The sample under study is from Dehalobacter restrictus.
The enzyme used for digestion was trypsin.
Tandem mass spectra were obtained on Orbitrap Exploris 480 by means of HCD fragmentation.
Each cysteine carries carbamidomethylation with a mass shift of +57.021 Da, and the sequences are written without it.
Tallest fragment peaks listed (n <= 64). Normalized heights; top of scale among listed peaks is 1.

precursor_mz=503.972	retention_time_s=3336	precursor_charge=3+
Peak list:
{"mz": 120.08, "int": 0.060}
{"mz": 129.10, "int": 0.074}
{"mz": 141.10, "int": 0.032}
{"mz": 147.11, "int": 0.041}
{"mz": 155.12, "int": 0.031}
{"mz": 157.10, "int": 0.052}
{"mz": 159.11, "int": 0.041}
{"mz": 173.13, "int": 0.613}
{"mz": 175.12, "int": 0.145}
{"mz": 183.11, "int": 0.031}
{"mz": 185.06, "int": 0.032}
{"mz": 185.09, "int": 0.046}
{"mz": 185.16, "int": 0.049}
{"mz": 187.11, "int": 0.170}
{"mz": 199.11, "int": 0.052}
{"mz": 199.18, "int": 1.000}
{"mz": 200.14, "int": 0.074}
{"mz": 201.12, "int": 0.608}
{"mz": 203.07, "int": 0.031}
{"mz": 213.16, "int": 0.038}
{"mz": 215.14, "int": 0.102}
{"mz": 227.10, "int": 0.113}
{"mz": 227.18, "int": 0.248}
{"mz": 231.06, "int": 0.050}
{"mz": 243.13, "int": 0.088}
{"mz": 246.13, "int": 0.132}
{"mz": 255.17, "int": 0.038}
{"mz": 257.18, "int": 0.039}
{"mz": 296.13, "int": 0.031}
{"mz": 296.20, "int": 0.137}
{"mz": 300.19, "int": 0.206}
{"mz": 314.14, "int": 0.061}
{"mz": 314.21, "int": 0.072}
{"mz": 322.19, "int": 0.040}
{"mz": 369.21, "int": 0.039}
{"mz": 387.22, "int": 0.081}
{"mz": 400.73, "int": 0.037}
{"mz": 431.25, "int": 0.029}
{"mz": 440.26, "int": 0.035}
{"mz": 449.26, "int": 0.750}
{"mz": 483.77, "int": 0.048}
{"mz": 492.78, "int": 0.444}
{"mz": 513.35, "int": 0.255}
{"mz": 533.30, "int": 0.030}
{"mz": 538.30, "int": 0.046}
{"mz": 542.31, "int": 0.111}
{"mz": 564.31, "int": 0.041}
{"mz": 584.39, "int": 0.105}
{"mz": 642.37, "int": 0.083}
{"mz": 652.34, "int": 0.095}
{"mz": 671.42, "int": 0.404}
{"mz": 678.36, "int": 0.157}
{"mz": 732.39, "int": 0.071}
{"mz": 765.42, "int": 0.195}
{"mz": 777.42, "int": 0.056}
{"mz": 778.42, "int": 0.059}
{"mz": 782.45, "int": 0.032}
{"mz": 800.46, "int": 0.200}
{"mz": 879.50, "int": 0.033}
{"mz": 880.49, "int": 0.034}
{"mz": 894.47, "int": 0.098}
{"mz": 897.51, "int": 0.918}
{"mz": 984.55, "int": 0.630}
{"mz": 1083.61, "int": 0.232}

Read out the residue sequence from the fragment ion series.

Taking the precursor at m/z 503.972 with its charge of 3+, we get a neutral mass of 1508.894 Da.

y series | from C-terminus | start H2O + H+ (19.018):
y1 175.12: +156.10 = R
y? 513.35: +338.23 = a gap, left open
y? 584.39: +71.04 = A
y? 671.42: +87.03 = S
y? 800.46: +129.04 = E
y? 897.51: +97.05 = P
y? 984.55: +87.04 = S
y? 1083.61: +99.06 = V
Remainder from the last y ion to MH+: 426.29 = a gap, left open

b series, N-terminal end first, starting from the mass of a proton (1.007):
b2 227.18: +226.17 = perhaps L/I + L/I
b3 314.21: +87.03 = S

Between the cleavages of b 314.21 and y 1083.61, by the precursor mass: 113.09 = L/I

Result: <226.17>SLVSPESA<338.23>R, incomplete where a mass is shown. Mass does not tell L from I, so L stands for either.

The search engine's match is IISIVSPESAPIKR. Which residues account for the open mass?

The gap of 226.17 is II, calculated 226.168.
The gap of 338.23 is PIK, calculated 338.232.
Whole peptide: calculated 1508.893 Da, measured 1508.894.

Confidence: 99%
Matched peaks: 157.10 [SP-CO internal]; 159.11 [VS-CO internal]; 173.13 [IS-CO internal]; 175.12 [y1]; 183.11 [IS-H2O internal]; 185.09 [SP internal]; 185.16 [IV-CO internal]; 187.11 [VS internal]; 199.11 [PE-CO internal]; 199.18 [a2]; 200.14 [y3-NH3++]; 201.12 [IS internal]; 213.16 [IV internal]; 227.10 [PE internal]; 227.18 [b2]; 257.18 [y4++]; 296.13 [SPE-H2O internal]; 296.20 [b3-H2O]; 300.19 [SIV internal]; 314.14 [SPE internal]; 314.21 [b3]; 369.21 [SAPI internal]; 387.22 [SIVS internal]; 400.73 [y7++]; 440.26 [y8-H2O++]; 449.26 [y8++]; 483.77 [y9-H2O++]; 492.78 [y9++]; 513.35 [y4]; 533.30 [y10-H2O++]; 542.31 [y10++]; 584.39 [y5]; 642.37 [y12++]; 671.42 [y6]; 782.45 [y7-H2O]; 800.46 [y7]; 879.50 [y8-H2O]; 880.49 [y8-NH3]; 897.51 [y8]; 984.55 [y9]; 1083.61 [y10]